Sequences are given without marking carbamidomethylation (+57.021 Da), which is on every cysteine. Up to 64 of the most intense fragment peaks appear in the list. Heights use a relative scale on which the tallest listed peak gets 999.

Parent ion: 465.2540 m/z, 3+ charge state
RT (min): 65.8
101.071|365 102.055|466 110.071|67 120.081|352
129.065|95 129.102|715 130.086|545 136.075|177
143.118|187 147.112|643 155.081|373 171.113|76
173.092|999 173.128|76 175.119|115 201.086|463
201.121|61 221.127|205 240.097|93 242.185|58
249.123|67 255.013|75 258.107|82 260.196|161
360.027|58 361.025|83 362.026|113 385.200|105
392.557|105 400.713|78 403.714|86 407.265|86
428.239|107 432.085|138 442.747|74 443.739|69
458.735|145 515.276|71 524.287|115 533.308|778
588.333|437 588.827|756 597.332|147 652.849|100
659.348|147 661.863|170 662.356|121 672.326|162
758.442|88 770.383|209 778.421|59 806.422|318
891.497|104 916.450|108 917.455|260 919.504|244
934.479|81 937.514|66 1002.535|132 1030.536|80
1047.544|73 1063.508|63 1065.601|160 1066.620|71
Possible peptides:
1. AEQPIRYEFIK, probability 99%
PTMs: none | Formula: C65H100N16O18 | Calculated mass: 1392.7402 Da | Precursor error: +0.0 ppm | Stretches of unproven order: P4-I5, R6-E8
Fragment assignments: 147.11: y1, 260.20: y2, 407.27: y3, 428.24: y6(2+), 1065.60: y8, 533.31: y8(2+), 597.33: y9(2+), 661.86: y10(2+), 201.09: b2, 129.10: y1-H2O, 130.09: y1-NH3, 242.19: y2-H2O, 588.33: y9-H2O(2+), 588.83: y9-NH3(2+), 652.85: y10-H2O(2+), 173.09: a2, 240.10: internal EQ-H2O, 258.11: internal EQ, 659.35: internal PIRYE, 806.42: internal PIRYEF, 101.07: Imm-Q, 102.06: Imm-E, 120.08: Imm-F, 136.08: Imm-Y

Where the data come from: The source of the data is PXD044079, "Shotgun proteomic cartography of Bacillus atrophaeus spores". This one is from Bacillus atrophaeus ATCC 9372. Digest: trypsin. The measurements were made on Q Exactive HF.